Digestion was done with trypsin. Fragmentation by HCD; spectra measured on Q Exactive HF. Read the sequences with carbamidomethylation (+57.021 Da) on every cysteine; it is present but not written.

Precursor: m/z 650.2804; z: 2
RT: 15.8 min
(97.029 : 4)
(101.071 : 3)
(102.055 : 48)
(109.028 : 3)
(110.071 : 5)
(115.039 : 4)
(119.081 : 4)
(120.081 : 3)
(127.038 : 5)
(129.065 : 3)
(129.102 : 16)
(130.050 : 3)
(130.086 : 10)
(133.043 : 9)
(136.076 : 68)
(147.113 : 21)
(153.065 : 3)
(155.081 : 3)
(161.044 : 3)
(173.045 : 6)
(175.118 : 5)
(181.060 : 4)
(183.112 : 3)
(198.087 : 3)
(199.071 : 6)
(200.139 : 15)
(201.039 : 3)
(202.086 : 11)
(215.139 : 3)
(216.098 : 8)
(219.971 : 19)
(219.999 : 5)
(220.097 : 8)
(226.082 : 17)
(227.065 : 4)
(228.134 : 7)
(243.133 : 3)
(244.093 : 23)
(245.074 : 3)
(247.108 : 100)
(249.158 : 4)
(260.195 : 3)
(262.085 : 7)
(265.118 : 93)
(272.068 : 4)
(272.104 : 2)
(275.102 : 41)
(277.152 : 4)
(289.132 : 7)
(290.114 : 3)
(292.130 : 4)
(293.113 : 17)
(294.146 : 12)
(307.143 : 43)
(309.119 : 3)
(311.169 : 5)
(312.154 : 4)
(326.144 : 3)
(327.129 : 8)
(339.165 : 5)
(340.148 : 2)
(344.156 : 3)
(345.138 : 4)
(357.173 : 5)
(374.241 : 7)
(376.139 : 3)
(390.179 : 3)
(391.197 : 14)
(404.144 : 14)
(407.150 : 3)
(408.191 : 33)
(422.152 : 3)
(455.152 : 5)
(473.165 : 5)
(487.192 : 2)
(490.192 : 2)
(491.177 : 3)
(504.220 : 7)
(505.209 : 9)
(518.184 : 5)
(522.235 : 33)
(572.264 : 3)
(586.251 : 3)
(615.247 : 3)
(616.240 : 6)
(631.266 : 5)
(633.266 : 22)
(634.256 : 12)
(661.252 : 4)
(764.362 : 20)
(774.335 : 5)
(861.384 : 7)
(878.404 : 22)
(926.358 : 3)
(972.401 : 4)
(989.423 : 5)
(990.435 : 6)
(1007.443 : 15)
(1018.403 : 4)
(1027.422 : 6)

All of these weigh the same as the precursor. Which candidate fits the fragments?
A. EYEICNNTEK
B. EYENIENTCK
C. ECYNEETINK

EYENIENTCK, candidate B.

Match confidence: 99%
Ion assignments: 102.055 a1+ | 129.102 y1-H2O+ | 130.086 y1-NH3+ | 133.043 Imm-C(cam) | 136.076 Imm-Y | 147.113 y1+ | 198.087 int. NT-H2O | 200.139 int. NI-CO | 215.139 int. IE-CO | 216.098 int. NT | 226.082 int. EN-H2O | 228.134 int. NI | 243.133 int. IE | 244.093 int. EN | 262.085 int. TC | 265.118 a2+ | 275.102 b2-H2O+ | 289.132 y2-H2O+ | 290.114 y2-NH3+ | 293.113 b2+ | 307.143 y2+ | 326.144 y5++ | 327.129 int. ENT-H2O | 345.138 int. ENT | 390.179 y3-H2O+ | 404.144 b3-H2O+ | 408.191 y3+ | 422.152 b3+ | 504.220 y8++ | 505.209 y4-NH3+ | 518.184 b4-H2O+ | 522.235 y4+ | 631.266 b5-H2O+ | 633.266 y5-H2O+ | 634.256 y5-NH3+ | 764.362 y6+ | 861.384 y7-NH3+ | 878.404 y7+ | 989.423 y8-H2O+ | 990.435 y8-H2O+ M+1 | 1007.443 y8+